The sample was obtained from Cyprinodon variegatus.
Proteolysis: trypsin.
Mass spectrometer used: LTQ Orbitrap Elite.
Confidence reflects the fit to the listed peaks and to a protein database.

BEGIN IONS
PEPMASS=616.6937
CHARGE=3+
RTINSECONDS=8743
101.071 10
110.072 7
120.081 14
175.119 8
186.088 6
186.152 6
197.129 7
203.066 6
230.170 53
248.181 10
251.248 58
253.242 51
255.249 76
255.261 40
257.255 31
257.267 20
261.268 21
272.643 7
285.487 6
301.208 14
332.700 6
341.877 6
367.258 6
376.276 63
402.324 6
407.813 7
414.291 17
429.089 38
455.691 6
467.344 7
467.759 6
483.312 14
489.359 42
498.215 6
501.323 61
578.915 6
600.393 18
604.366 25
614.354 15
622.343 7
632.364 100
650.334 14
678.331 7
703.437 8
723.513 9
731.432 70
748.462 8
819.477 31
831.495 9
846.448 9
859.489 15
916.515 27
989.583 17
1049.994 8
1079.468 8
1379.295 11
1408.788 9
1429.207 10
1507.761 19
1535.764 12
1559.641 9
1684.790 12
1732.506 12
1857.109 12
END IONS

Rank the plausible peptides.
(+229.16)-ALSMVQGLSDQLK(+229.16)
Certainty: 0.99

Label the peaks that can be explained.
101.071 imm. Q; 186.088 QG internal; 203.066 SD internal; 230.170 tag ion; 301.208 b1; 376.276 y1; 414.291 b2; 483.312 b3-H2O; 489.359 y2; 501.323 b3; 600.393 y3-NH3; 604.366 a4; 614.354 b4-H2O; 632.364 b4; 703.437 a5; 731.432 b5; 819.477 y5; 831.495 a6; 859.489 b6; 916.515 b7; 989.583 y7

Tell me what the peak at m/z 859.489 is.
The peak at m/z 859.489 belongs to b6, i.e. the first 6 residues (ALSMVQ), charge 1+.

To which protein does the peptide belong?
Perilipin (A0A3Q2DS47), residues 313 to 325.

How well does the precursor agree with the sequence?
By calculation the m/z is 616.6937, which means an error of 0.0 ppm.

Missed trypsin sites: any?
None.